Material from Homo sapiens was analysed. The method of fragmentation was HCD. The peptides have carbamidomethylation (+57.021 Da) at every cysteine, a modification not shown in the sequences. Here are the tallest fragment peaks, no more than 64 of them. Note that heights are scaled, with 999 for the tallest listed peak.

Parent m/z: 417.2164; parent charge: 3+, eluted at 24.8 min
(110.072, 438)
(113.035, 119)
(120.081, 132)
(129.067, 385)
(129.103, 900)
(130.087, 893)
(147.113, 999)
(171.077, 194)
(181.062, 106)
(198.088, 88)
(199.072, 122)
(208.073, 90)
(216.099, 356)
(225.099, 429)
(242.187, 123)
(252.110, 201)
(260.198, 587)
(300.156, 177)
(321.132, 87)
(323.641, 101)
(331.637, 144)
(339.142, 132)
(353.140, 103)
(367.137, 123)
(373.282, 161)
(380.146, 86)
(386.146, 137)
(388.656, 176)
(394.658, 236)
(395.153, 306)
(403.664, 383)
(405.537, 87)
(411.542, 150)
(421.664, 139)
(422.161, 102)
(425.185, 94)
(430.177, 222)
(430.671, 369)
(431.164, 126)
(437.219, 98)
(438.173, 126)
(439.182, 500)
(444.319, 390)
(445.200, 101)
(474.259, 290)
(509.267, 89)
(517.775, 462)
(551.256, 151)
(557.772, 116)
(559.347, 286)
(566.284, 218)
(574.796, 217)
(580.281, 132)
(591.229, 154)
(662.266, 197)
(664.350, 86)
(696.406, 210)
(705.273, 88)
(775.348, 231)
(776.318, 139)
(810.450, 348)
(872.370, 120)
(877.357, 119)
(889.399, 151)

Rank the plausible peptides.
TNSHNHDALLK [secure]

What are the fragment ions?
110.07 is imm. H; 129.10 is y1-H2O; 130.09 is y1-NH3; 147.11 is y1; 198.09 is b2-H2O; 199.07 is b2-NH3; 216.10 is b2; 225.10 is internal-SH; 242.19 is y2-H2O; 252.11 is internal-HN; 260.20 is y2; 300.16 is internal-DAL; 321.13 is internal-NSH-H2O; 339.14 is internal-NSH; 367.14 is internal-NHD; 373.28 is y3; 394.66 is b7-H2O²⁺; 395.15 is b7-NH3²⁺; 403.66 is b7²⁺; 411.54 is precursor-NH3³⁺; 430.18 is b8-H2O²⁺; 430.67 is b8-NH3²⁺; 437.22 is internal-HDAL; 438.17 is internal-NHDA; 439.18 is b8²⁺; 444.32 is y4; 474.26 is y8²⁺; 517.78 is y9²⁺; 559.35 is y5; 566.28 is y10-NH3²⁺; 574.80 is y10²⁺; 696.41 is y6; 810.45 is y7; 877.36 is b8

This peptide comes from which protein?
Chorionic somatomammotropin hormone-like 1 (CSHL1, Q14406), residues 179 to 189 (other genes whose proteins hold it: 2).

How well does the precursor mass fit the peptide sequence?
The m/z calculates to 417.2143, so the error is +5.0 ppm.

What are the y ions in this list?
y1, y2, y3, y4, y5, y6, y7, y8, y9 and y10.